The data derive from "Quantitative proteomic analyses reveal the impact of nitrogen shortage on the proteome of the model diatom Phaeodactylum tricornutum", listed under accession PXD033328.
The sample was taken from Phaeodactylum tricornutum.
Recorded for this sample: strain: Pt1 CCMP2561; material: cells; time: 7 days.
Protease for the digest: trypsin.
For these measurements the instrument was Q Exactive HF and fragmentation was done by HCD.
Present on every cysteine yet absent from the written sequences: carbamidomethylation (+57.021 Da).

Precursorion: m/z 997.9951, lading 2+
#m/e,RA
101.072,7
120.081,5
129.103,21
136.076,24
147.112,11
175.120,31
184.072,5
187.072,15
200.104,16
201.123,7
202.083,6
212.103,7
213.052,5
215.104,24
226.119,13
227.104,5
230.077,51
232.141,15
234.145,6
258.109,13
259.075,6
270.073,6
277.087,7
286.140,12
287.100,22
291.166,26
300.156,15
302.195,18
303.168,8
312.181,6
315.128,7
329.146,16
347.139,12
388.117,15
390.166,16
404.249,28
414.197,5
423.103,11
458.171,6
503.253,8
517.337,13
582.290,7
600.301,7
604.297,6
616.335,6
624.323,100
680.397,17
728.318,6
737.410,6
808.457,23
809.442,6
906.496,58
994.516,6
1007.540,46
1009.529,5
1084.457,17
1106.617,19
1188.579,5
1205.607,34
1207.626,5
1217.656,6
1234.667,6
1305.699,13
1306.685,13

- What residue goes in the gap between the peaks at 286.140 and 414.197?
  Difference 128.057, in line with glutamine (Q) (residue mass 128.059).

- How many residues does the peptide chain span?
  The peptide has 18 residues.

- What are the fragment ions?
  906.496: y8 | 1007.540: y9 | 404.249: y4 | 291.166: y3 | 215.104: b2 | 136.076: imm(Y) | 129.103: y1-H2O | 1106.617: y10 | 680.397: y6 | 390.166: int. PEY | 329.146: int. AQE | 1305.699: y12 | 517.337: y5 | 347.139: int. M(ox)AQ | 286.140: b3 | 147.112: y1 | 503.253: int. PEYL | 315.128: int. DAQ | 101.072: imm(Q) | 1217.656: y11-NH3 | 809.442: y7 | 1234.667: y11 | 234.145: y2 | 616.335: int. PEYLL | 414.197: b4

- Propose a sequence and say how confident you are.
  VDAQEM(ox)AQVTPEYLLGSK
Certainty: secure

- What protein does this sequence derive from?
  Carbamate kinase (PHATRDRAFT_24238, B7GEM7), residues 236 to 253.

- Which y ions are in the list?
  y1, y2, y3, y4, y5, y6, y7, y8, y9, y10, y11 and y12.

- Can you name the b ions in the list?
  b2, b3 and b4.